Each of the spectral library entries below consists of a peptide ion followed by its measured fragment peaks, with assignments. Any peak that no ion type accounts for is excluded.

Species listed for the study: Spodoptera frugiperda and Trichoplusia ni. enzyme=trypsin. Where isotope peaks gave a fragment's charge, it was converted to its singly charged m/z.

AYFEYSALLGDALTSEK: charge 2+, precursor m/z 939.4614
120.081	231	imm(F)
136.076	218	imm(Y)
147.113	61	y1
207.113	295	a2
235.107	417	b2
277.119	430	internal-FE
363.185	111	y3
382.176	267	b3
440.180	127	internal-YFE
464.238	435	y4
511.221	84	b4
577.318	70	y5
648.359	245	y6
763.390	235	y7
820.403	999	y8
933.496	680	y9
1046.576	399	y10
1204.638	552	y12
1367.710	280	y13
ID confidence: 99%

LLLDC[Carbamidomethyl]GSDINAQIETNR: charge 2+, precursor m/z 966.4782
199.181	495	a2
227.176	491	b2
276.067	68	internal-DC[Carbamidomethyl]
342.201	73	internal-LLD
390.211	105	y3
519.251	380	y4
632.339	264	y5
760.404	142	y6
831.427	229	y7
928.459	89	y8-NH3
945.477	999	y8
1058.563	339	y9
1173.600	226	y10
1260.628	250	y11
1317.631	429	y12
1477.679	315	y13
1592.677	436	y14
1705.767	73	y15
ID confidence: 99%

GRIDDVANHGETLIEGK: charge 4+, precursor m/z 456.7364
129.102	206	y1-H2O
130.086	140	y1-NH3
147.113	188	y1
197.103	51	b2-NH3
204.134	349	y2
315.165	325	y3-H2O
333.176	235	y3
442.242	79	b4
446.263	273	y4
489.742	49	b9++
518.245	179	b10++
557.269	999	b5
624.287	369	b12-H2O++
656.337	108	b6
740.347	51	y14-H2O++
841.407	72	b8
846.462	65	y8
983.512	91	y9
1164.537	393	b11
1265.596	113	b12
ID confidence: 99%

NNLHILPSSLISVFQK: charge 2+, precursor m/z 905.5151
120.081	117	imm(F)
129.102	46	y1-H2O
147.113	73	y1
212.067	39	b2-NH3
223.156	69	internal-LH-CO
229.092	356	b2
251.151	200	internal-LH
257.161	61	y2-H2O
258.145	206	y2-NH3
275.173	66	y2
276.136	65	internal-FQ
342.178	207	b3
364.236	51	internal-LHI
385.207	45	internal-LPSS
422.239	301	y3
451.243	195	a4
462.211	59	b4-NH3
479.236	999	b4
498.291	156	internal-PSSLI
521.311	60	y4
536.303	65	b10-H2O++
564.326	70	a5
575.298	111	b5-NH3
592.322	767	b5
608.336	316	y5
677.413	49	a6
688.383	58	b6-NH3
705.407	676	b6
721.426	54	y6
734.934	64	y13++
976.529	117	b9
1071.591	41	b10-H2O
1089.606	242	b10
1105.629	914	y10
1218.709	637	y11
1271.698	73	b12-H2O
1331.807	154	y12
1468.834	68	y13
1810.021	564	precursor
ID confidence: 99%

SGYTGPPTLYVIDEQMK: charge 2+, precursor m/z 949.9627
136.076	599	imm(Y)
195.111	103	internal-PP
308.125	125	b3
448.186	127	b5-H2O
650.277	123	y5
717.367	439	y12++
717.876	615	y12++ M+1
763.365	184	y6
862.440	212	y7
1025.501	544	y8
1336.677	999	y11
1433.739	619	y12
1490.737	365	y13
ID confidence: 99%